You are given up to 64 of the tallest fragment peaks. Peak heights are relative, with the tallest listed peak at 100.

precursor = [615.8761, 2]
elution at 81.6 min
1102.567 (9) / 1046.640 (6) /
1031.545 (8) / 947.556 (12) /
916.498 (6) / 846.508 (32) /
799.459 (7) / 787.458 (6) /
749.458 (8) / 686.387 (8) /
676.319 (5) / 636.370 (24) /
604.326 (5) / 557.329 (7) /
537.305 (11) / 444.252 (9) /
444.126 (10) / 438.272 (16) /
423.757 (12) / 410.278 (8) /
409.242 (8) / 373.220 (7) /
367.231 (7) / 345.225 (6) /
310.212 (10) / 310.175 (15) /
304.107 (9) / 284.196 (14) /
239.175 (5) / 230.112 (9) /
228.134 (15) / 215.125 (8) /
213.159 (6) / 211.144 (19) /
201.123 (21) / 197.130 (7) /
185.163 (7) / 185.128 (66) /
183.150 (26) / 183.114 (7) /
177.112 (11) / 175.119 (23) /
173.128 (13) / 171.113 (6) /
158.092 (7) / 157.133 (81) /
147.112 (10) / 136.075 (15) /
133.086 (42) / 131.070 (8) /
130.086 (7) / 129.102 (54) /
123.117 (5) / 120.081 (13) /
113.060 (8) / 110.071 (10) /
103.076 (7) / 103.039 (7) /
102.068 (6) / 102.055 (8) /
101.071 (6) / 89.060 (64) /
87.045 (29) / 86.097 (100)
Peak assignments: imm L/I (86.097) | y1-H2O (129.102) | y1-NH3 (130.086) | imm Y (136.075) | y1 (147.112) | a2 (157.133) | int AV (171.113) | int VT-CO (173.128) | int VT-H2O (183.114) | int PI-CO (183.150) | b2 (185.128) | int IV-CO (185.163) | int VT (201.123) | int PI (211.144) | int IV (213.159) | int VGA (228.134) | b3 (284.196) | y2 (310.175) | int PIV (310.212) | b4-H2O (367.231) | y3 (409.242) | y8 2+ (423.757) | int PIVGA (438.272) | y5 (537.305) | y6 (636.370) | y7 (749.458) | y8 (846.508) | y9 (947.556)
Possible identities:
  AIVTPIVGAVYK, 0.99
Mods: none; Molecular formula: C59H99N13O15; Share of listed intensity explained: 61%; Cleavages seen: 9 of 11; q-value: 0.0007; Protein: NADP-dependent 3-hydroxy acid dehydrogenase YdfG (MSMEI_4605, I7GCS8); Position in protein: 252-263

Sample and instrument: The sample is from Mycolicibacterium smegmatis MC2 155. The sample: strain: MC2155; treatment: anti-FLAG co-immunoprecipitation. Proteolytic enzyme: trypsin. For these measurements the instrument was Q Exactive.